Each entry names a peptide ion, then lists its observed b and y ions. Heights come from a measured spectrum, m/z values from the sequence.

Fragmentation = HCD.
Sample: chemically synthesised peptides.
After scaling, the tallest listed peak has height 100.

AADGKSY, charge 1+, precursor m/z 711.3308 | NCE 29
143.081 9 b2
182.081 2 y1
258.108 13 b3
269.113 3 y2
315.130 38 b4
397.208 22 y3
443.225 100 b5
454.230 39 y4
530.257 97 b6
569.257 28 y5
640.294 5 y6

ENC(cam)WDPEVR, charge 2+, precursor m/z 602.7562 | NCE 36
175.119 9 y1
244.093 4 b2
250.645 1 y4 2+
274.187 23 y2
403.230 2 y3
404.123 3 b3
500.283 100 y4
615.310 14 y5
801.389 10 y6
961.420 7 y7

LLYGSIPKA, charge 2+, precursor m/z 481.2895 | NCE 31
218.150 7 y2
227.175 23 b2
315.203 100 y3
368.205 3 y7 2+
428.287 4 y4
515.319 5 y5
572.340 22 y6
735.404 54 y7
848.488 7 y8

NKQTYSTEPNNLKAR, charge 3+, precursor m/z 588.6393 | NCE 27
175.119 4 y1
243.145 27 b2
246.156 5 y2
301.193 2 y5 2+
358.214 2 y6 2+
371.204 19 b3
374.251 10 y3
406.741 100 y7 2+
471.262 4 y8 2+
472.251 8 b4
476.722 2 b8 2+
487.335 5 y4
521.786 6 y9 2+
565.302 22 y10 2+
601.378 6 y5
635.315 5 b5
646.833 18 y11 2+
697.357 34 y12 2+
715.421 3 y6
722.347 3 b6
761.386 40 y13 2+
812.474 38 y7
823.394 3 b7
941.516 3 y8
952.437 10 b8
1042.564 2 y9
1129.596 3 y10

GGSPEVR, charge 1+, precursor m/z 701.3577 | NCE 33
175.119 64 y1
202.082 3 b3
274.187 100 y2
299.135 4 b4
403.230 2 y3
428.178 25 b5
500.283 20 y4
527.246 14 b6